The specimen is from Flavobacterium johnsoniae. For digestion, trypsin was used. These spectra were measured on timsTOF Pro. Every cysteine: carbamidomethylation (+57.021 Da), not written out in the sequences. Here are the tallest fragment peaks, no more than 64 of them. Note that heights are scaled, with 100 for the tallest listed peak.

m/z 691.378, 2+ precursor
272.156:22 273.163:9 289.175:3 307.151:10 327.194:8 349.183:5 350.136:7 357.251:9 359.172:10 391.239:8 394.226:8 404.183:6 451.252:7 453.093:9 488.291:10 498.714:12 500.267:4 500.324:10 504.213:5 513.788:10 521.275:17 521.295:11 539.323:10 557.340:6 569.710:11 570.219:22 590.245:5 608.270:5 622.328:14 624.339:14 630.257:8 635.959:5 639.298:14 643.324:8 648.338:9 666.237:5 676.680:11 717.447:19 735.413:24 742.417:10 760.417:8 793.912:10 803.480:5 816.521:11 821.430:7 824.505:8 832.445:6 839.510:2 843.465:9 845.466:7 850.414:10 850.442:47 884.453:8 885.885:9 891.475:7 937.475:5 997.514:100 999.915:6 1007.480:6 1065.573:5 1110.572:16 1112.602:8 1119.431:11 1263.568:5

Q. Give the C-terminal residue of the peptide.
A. R (arginine).

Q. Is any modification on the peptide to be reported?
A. No modification to report.

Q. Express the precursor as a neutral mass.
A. A neutral mass of 1380.741 Da follows from (m/z − 1.00728) × 2.

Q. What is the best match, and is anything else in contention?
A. TGLLFDLTAGFAR
Probability correct: 99%
Could also be: none found

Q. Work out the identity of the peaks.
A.
y9	997.514
y8	850.442
y7	735.413
b3	272.156
y5	521.275
y6	622.328
b7-H2O	742.417
b8-H2O	843.465
b7	760.417
y8-H2O	832.445

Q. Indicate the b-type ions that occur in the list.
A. b3 and b7.

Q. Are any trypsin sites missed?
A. None were missed.

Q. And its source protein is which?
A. PKD domain-containing protein (BKM63_07315, A0A1J7BVF8), residues 610 to 622 (not unique: other genes encoding it, 1).

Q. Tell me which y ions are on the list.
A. y5, y6, y7, y8 and y9.